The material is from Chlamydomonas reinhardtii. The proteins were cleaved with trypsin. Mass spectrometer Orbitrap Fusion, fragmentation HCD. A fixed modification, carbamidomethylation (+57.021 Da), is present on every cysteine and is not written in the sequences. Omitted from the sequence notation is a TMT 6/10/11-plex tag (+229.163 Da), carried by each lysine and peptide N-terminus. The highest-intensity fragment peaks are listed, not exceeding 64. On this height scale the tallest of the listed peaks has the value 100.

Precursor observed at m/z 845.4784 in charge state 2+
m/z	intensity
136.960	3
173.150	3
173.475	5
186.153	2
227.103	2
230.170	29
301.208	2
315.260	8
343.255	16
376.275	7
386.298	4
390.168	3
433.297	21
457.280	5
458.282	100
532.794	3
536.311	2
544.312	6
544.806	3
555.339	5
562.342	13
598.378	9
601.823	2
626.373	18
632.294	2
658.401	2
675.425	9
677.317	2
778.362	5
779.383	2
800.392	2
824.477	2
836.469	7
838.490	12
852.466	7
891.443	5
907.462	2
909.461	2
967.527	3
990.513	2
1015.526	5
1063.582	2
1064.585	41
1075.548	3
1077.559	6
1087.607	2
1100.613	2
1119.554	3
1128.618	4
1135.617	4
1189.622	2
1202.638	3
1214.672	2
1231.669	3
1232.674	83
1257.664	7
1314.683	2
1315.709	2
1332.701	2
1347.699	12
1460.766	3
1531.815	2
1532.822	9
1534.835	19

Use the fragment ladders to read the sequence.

The precursor ion (m/z 845.4784, charge 2+) has a neutral mass of 1688.942 Da.

The y ladder begins at 19.018 (water plus a proton) and is read from the C-terminus:
y1 376.275: +357.257 = K(+229.16)
y2 433.297: +57.022 = G
y3 562.342: +129.045 = E
y4 675.425: +113.083 = L/I
y5 838.490: +163.065 = Y
y6 967.527: +129.037 = E
y7 1064.585: +97.058 = P
y8 1135.617: +71.032 = A
y9 1232.674: +97.057 = P
y10 1347.699: +115.025 = D
Spacing between the final y ion and MH+: 342.25 = L/I with the terminal +229.16

b series, read from the N-terminus, starting from a proton (1.007):
b1 343.255: +342.248 = L/I with the terminal +229.16
b2 458.282: +115.027 = D
b3 555.339: +97.057 = P
b4 626.373: +71.034 = A
b6 852.466: +226.093 = perhaps E + P (order unknown)
b7 1015.526: +163.060 = Y
b8 1128.618: +113.092 = L/I
b9 1257.664: +129.046 = E
b10 1314.683: +57.019 = G
The whole peptide (MH+ - H2O) lies 357.26 above the last b ion, matching K(+229.16)

Result: LDPAPEYLEGK, 1688.939 Da (calculated). These steps cannot tell L from I.

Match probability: 0.99
Peak identities: 227.103 [internal PE], 230.170 [tag ion], 315.260 [a1], 343.255 [b1], 376.275 [y1], 390.168 [internal PEY], 433.297 [y2], 458.282 [b2], 532.794 [y7^2+], 555.339 [b3], 562.342 [y3], 598.378 [a4], 626.373 [b4], 632.294 [internal PEYLE], 658.401 [y4-17], 675.425 [y4], 824.477 [a6], 836.469 [precursor-18^2+], 838.490 [y5], 852.466 [b6], 967.527 [y6], 1015.526 [b7], 1064.585 [y7], 1100.613 [a8], 1128.618 [b8], 1135.617 [y8], 1214.672 [y9-18], 1232.674 [y9], 1257.664 [b9], 1314.683 [b10], 1347.699 [y10]